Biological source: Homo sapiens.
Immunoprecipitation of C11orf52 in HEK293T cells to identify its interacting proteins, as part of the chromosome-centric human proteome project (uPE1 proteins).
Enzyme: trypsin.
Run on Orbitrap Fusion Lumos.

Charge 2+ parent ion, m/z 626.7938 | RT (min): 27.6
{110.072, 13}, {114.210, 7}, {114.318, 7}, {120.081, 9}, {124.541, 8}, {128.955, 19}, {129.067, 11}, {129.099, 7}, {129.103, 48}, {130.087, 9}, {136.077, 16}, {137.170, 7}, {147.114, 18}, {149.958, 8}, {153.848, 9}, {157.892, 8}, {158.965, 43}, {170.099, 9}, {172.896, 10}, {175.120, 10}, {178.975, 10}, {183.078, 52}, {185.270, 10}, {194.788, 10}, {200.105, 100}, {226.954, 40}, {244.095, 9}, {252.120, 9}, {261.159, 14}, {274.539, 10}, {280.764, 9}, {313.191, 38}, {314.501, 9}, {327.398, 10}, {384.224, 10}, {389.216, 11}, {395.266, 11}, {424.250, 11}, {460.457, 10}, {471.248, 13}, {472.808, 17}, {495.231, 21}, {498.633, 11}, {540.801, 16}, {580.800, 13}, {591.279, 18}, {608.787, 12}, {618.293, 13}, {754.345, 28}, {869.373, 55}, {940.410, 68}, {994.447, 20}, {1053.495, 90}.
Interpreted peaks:
m/z 147.114: y1 +K
m/z 261.159: y2 +N
m/z 389.216: y3 +Q
m/z 591.279: y5 +SD
m/z 754.345: y6 +Y
m/z 869.373: y7 +D
m/z 940.410: y8 +A
m/z 1053.495: y9 +L
m/z 200.105: b2 +AQ
m/z 313.191: b3 +L
m/z 384.224: b4 +A
m/z 129.103: y1-H2O
m/z 130.087: y1-NH3
m/z 183.078: b2-NH3
m/z 618.293: precursor-NH3^2
m/z 244.095: int DQ
m/z 136.077: imm. Y
Interpretation: AQLADYSDQNK
Assignment confidence: secure, 99%
Molecular formula: C52H81N15O21
Monoisotopic mass: 1251.5731 Da
Backbone bonds with an ion: 8 of 10
Protein match: Syntaxin-binding protein 4 (STXBP4, Q6ZWJ1)
Taxon: Homo sapiens
Precursor neutral mass: 1251.573 Da